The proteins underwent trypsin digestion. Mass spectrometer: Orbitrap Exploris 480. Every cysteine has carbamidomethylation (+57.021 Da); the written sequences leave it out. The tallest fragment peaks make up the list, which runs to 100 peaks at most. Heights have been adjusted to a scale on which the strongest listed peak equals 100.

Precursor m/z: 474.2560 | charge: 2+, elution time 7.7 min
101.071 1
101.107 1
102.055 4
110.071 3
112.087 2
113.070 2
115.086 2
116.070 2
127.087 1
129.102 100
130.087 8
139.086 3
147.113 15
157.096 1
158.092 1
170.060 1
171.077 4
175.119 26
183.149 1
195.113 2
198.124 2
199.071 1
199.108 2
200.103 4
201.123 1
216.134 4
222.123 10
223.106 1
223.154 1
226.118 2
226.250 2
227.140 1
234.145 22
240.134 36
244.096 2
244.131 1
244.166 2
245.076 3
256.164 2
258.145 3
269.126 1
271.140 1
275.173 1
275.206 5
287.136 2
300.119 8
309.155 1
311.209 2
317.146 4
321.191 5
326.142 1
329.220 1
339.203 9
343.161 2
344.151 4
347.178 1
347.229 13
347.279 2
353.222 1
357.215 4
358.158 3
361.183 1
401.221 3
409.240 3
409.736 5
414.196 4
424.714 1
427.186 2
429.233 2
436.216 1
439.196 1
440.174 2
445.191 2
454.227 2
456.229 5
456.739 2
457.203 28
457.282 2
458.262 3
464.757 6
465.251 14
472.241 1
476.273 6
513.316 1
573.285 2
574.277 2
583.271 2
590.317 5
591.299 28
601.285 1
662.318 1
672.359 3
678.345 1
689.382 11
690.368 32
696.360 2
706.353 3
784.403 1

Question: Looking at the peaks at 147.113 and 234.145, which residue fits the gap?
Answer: The observed gap, 87.032, agrees with the residue mass of serine (S), 87.032.

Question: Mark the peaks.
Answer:
147.113: y1 +K
234.145: y2 +S
347.229: y3 +L
476.273: y4 +E
591.299: y5 +N[+0.9840]
690.368: y6 +V
409.736: y7^2 +K
258.145: b2 +EK
357.215: b3 +V
472.241: b4 +N[+0.9840]
601.285: b5 +E
129.102: y1-H2O
130.087: y1-NH3
216.134: y2-H2O
458.262: y4-H2O
573.285: y5-H2O
574.277: y5-NH3
672.359: y6-H2O
401.221: y7-NH3^2
240.134: b2-H2O
339.203: b3-H2O
454.227: b4-H2O
583.271: b5-H2O
696.360: b6-H2O
102.055: a1
329.220: a3
465.251: precursor-H2O^2
201.123: LS internal
245.076: N[+0.9840]E internal
445.191: N[+0.9840]ELS internal
101.107: imm(K)

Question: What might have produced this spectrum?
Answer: EKVN[+0.9840]ELSK
Estimated probability: 99%

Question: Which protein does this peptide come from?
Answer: Alpha-S1-casein (CSN1S1, P02662, Bos taurus), residues 50 to 57.

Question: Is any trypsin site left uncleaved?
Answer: 1 skipped, after K2.

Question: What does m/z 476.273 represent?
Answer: m/z 476.273 = y4; the last 4 residues (ELSK), charge 1+.

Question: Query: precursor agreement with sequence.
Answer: The theoretical m/z is 474.2558, which gives an error of +0.3 ppm.